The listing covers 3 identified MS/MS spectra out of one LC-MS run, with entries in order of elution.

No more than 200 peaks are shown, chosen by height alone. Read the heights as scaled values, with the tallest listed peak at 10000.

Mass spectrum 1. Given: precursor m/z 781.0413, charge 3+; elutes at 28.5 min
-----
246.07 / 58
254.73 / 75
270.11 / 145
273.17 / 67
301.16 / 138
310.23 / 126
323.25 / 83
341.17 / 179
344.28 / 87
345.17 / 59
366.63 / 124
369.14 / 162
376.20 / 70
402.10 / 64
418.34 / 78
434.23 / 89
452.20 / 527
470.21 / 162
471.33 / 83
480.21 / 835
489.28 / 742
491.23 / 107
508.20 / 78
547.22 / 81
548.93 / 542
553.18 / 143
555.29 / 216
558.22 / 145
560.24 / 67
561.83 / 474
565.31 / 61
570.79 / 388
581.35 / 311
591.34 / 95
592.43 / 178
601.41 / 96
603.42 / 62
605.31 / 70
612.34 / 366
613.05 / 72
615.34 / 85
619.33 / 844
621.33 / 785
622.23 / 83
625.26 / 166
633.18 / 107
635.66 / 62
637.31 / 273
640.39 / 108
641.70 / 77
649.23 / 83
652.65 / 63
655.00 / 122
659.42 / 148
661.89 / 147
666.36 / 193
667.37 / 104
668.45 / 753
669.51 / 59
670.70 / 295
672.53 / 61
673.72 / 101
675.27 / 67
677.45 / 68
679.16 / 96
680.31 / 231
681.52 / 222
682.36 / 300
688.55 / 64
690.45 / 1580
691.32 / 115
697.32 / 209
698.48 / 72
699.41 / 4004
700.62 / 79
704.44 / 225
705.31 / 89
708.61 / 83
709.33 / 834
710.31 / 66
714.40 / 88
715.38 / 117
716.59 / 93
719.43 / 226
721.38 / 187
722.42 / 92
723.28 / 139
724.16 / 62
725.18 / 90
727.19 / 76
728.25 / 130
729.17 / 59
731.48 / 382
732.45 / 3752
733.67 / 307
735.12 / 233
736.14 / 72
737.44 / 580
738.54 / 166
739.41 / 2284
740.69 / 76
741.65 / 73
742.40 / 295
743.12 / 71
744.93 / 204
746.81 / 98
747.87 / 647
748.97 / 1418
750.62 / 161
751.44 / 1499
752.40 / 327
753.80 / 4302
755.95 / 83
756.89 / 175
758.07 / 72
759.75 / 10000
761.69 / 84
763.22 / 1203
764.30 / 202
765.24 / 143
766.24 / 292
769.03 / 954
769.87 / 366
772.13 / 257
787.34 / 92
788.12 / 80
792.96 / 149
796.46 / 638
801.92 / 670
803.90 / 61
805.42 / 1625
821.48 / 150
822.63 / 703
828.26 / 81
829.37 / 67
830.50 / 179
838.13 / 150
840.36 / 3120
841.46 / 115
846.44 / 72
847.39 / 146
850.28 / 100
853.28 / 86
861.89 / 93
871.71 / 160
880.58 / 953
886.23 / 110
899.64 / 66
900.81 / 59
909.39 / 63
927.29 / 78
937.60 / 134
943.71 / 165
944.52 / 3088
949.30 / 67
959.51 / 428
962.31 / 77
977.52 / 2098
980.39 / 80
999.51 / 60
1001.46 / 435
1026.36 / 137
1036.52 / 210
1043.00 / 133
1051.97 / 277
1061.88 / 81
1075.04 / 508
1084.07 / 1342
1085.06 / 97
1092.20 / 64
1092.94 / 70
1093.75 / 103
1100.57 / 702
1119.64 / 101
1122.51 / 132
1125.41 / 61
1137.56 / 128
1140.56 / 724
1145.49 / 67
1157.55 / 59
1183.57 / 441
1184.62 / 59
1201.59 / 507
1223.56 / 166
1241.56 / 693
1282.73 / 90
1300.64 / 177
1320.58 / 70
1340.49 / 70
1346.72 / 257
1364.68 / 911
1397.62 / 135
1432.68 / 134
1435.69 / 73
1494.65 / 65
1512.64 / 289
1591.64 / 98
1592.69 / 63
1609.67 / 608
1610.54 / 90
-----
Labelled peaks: 489.28 (y8(2+)), 561.83 (y9-H2O(2+)), 570.79 (y9(2+)), 581.35 (y4), 619.33 (b3), 621.33 (y10(2+)), 682.36 (y5), 690.45 (y12-H2O(2+)), 699.41 (y12(2+)), 704.44 (a4), 732.45 (b4), 739.41 (y6), 742.40 (b11-H2O(2+)), 747.87 (y13-H2O(2+)), 751.44 (b11(2+)), 796.46 (y14-H2O(2+)), 801.92 (b12(2+)), 805.42 (y14(2+)), 840.36 (y7), 841.46 (y7 13C), 944.52 (b6), 959.51 (y8-H2O), 977.52 (y8), 1001.46 (b7), 1075.04 (b17-H2O(2+)), 1084.07 (b17(2+)), 1100.57 (b8), 1140.56 (y9), 1201.59 (b9), 1241.56 (y10), 1346.72 (b10-H2O), 1364.68 (b10), 1512.64 (y13), 1609.67 (y14), 1610.54 (y14 13C)
Ranked matches: {"(tmt)-NM(ox)QLPN(deam)GVTYHTGTYQDR": "confident, 99%"}

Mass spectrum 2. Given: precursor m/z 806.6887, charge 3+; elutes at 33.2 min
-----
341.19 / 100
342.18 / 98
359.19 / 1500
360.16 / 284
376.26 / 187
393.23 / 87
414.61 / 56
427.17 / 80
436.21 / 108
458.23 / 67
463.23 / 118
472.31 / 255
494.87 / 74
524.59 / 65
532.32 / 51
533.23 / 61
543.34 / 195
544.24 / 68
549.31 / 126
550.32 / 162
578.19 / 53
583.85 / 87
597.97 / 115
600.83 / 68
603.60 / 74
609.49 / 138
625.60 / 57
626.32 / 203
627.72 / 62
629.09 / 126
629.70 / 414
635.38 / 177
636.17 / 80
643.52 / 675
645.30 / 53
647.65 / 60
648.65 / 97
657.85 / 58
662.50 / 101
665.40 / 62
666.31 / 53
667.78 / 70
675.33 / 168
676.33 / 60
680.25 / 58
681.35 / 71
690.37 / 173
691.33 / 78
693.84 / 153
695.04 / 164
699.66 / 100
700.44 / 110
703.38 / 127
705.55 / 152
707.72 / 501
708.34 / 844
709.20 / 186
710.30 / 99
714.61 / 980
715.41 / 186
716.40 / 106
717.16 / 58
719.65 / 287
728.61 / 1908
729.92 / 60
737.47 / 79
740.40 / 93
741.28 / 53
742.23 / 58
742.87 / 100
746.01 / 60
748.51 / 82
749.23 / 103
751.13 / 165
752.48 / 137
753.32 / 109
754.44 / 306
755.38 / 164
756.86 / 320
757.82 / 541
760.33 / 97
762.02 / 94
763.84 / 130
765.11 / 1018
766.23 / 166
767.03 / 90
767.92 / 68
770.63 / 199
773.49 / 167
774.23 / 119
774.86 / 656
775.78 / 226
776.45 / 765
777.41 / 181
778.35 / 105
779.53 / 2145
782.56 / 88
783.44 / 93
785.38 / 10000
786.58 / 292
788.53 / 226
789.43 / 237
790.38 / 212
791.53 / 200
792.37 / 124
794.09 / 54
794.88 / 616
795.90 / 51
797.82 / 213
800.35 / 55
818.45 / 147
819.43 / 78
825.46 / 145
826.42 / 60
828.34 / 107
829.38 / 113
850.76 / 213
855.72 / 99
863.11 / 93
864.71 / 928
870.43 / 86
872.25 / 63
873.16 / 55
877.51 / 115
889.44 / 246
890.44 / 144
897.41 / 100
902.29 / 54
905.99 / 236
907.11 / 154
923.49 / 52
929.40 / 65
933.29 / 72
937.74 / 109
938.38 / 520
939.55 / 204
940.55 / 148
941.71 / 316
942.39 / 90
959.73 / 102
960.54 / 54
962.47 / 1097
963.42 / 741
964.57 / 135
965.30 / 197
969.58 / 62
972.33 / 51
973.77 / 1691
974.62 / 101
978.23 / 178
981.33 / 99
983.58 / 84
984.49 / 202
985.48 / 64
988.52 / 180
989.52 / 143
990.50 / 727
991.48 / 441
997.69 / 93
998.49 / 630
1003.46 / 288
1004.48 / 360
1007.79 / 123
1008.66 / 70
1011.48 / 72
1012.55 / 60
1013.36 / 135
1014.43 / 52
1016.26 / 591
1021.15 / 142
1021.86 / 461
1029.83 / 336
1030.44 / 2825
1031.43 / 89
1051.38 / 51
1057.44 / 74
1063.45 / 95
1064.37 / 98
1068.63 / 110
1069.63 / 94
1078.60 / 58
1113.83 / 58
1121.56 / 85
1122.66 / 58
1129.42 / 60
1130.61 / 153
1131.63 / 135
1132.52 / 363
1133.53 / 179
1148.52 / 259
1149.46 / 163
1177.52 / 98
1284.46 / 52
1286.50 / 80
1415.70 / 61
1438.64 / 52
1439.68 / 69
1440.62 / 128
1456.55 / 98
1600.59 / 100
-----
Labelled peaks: 359.19 (y3), 360.16 (y3 13C), 472.31 (y4), 707.72 (b8(2+)), 765.11 (b9(2+)), 864.71 (b11(2+)), 889.44 (y8), 890.44 (y8 13C), 973.77 (b13(2+)), 1003.46 (y9), 1132.52 (y10), 1133.53 (y10 13C), 1148.52 (b6), 1149.46 (b6 13C)
Ranked matches: {"(tmt)-YFC(cam)QC(cam)C(cam)HENAQM(ox)AIPSR at M+1": "fairly confident, 85%", "(tmt)-YFC(cam)Q(deam)C(cam)C(cam)HENAQM(ox)AIPSR": "doubtful, 15%"}
Either deamidation, or the instrument picked a heavier isotope.

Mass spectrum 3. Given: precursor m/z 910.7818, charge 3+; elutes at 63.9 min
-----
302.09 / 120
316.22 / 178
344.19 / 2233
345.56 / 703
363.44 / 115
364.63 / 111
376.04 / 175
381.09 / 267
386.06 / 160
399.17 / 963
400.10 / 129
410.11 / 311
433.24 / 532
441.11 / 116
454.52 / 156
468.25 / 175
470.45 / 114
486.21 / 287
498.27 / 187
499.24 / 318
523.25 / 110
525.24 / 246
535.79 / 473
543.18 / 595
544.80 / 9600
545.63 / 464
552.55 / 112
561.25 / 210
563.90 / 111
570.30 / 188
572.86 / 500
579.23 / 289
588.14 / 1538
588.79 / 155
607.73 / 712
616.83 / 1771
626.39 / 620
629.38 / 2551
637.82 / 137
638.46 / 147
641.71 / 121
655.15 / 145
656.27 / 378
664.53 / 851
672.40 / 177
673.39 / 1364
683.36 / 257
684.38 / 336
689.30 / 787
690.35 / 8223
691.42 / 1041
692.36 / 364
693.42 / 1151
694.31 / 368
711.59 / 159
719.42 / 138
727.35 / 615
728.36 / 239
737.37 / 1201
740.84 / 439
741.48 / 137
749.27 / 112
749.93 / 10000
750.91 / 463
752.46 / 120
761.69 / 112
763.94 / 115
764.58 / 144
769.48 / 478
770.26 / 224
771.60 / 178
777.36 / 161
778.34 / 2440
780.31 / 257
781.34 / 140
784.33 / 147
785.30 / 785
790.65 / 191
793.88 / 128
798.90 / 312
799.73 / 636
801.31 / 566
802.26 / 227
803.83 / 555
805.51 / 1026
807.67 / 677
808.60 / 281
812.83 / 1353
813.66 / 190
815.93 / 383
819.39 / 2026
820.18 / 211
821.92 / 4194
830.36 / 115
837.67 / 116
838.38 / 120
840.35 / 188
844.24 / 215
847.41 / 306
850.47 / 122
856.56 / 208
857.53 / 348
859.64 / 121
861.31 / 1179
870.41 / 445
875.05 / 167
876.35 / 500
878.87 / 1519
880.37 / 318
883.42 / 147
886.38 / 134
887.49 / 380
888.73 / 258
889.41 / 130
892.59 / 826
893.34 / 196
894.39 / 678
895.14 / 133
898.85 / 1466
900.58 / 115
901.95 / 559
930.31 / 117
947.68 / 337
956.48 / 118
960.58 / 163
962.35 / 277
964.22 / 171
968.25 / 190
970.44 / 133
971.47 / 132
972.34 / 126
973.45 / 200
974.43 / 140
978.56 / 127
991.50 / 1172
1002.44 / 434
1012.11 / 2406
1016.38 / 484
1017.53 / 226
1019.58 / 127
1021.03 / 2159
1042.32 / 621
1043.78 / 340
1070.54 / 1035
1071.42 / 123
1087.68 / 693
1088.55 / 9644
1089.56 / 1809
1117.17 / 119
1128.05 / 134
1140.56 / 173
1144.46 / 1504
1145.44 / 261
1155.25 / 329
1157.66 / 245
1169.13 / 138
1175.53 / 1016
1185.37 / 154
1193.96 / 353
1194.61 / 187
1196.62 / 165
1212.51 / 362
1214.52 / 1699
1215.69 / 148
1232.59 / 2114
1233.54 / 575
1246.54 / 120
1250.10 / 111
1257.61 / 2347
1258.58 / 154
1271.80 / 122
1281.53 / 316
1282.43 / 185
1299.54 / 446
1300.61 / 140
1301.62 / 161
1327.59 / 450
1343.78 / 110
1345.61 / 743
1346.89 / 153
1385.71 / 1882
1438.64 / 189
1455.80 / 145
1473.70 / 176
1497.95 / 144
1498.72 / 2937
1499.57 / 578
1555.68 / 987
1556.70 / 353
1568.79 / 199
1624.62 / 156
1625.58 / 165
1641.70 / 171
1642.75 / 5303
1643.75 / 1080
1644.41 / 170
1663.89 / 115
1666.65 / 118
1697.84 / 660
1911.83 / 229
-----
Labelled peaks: 344.19 (b1), 433.24 (y2), 544.80 (y8(2+)), 588.14 (y9(2+)), 616.83 (y10(2+)), 626.39 (b4), 629.38 (b9(2+)), 664.53 (y11-H2O(2+)), 673.39 (y11(2+)), 690.35 (y4), 691.42 (y4 13C), 693.42 (b10(2+)), 727.35 (b5), 737.37 (y12(2+)), 740.84 (b11-H2O(2+)), 749.93 (b11(2+)), 778.34 (b12(2+)), 812.83 (b13-H2O(2+)), 819.39 (y5), 821.92 (b13(2+)), 861.31 (b14-H2O(2+)), 876.35 (y6), 887.49 (b6), 973.45 (y7-H2O), 974.43 (y7-H2O 13C), 991.50 (y7), 1002.44 (y16(2+)), 1012.11 (b17-H2O(2+)), 1016.38 (b7), 1017.53 (b7 13C), 1021.03 (b17(2+)), 1070.54 (y8-H2O), 1071.42 (y8-H2O 13C), 1088.55 (y8), 1089.56 (y8 13C), 1144.46 (b8), 1175.53 (y9), 1193.96 (y20(2+)), 1214.52 (y10-H2O), 1215.69 (y10-H2O 13C), 1232.59 (y10), 1233.54 (y10 13C), 1257.61 (b9), 1258.58 (b9 13C), 1327.59 (y11-H2O), 1345.61 (y11), 1385.71 (b10), 1498.72 (b11), 1499.57 (b11 13C), 1555.68 (b12), 1556.70 (b12 13C), 1642.75 (b13), 1643.75 (b13 13C), 1697.84 (y14-NH3), 1911.83 (b16)
Ranked matches: {"(tmt)-NPGQTC(cam)EQLQLGSPN(deam)GEPC(cam)GK(tmt)": "confident, 98%"}

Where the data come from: Organism: Homo sapiens. Recorded for this sample: run type: fraction series; strain: Jurkat; material: cells; health: T-cell acute lymphoblastic leukemia cell line; time: 4 hours; tmt channels: vehicle (DMSO) x3, ALV1 1 µM, ALV2 1 µM; fraction: 3. enzyme=trypsin. Instrument = Orbitrap Fusion Lumos; fragmentation = CID. Fragment m/z values are accurate only to about 0.5.